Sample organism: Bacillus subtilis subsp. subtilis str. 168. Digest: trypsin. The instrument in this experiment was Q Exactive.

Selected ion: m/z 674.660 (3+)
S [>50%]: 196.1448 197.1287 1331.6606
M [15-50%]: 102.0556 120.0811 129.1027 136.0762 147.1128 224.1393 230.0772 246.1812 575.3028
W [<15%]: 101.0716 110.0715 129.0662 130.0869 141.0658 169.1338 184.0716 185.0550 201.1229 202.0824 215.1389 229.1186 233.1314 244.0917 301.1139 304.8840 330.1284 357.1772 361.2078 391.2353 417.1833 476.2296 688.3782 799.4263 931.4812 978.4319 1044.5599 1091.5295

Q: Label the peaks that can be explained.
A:
147.1128 y1
246.1812 y2
361.2078 y3
575.3028 y5
931.4812 y8
1044.5599 y9
230.0772 b2
301.1139 b3
129.1027 y1-H2O
130.0869 y1-NH3
799.4263 y7-NH3
202.0824 a2
330.1284 internal VDD
357.1772 internal LDQ
101.0716 imm. Q
102.0556 imm. E
136.0762 imm. Y

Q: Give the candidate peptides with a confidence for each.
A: NDAYKQEELDQIVDDVK 99%